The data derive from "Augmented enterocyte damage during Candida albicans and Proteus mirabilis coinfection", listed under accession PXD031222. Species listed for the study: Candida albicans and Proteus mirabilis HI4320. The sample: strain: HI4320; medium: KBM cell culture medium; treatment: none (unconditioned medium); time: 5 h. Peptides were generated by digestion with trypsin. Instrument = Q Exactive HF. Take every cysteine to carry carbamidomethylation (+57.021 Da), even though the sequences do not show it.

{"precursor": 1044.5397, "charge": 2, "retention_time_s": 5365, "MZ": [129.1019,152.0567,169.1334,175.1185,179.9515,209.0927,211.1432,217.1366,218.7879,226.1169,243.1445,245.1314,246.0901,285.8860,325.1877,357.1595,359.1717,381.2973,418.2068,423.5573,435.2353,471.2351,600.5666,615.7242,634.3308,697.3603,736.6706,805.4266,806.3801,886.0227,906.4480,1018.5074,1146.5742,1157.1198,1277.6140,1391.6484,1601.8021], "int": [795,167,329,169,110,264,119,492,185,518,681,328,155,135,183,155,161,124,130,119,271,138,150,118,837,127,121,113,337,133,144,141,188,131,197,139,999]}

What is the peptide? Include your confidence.
IMNKPLNMQLVGDAQPYR
Reliability: 0.99

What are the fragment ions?
175.1185 [y1]; 435.2353 [y3]; 634.3308 [y5]; 806.3801 [y7]; 1146.5742 [y10]; 1277.6140 [y11]; 1391.6484 [y12]; 1601.8021 [y14]; 245.1314 [b2]; 359.1717 [b3]; 418.2068 [y3-NH3]; 217.1366 [a2]; 211.1432 [PL internal]; 226.1169 [QP internal]; 243.1445 [NK internal]; 246.0901 [MN internal]; 325.1877 [PLN internal]; 471.2351 [MNKP internal]

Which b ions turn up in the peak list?
b2 and b3.

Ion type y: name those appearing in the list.
y1, y3, y5, y7, y10, y11, y12 and y14.

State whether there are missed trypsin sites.
Zero missed sites.

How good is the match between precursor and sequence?
-0.4 ppm, based on a calculated m/z of 1044.5401.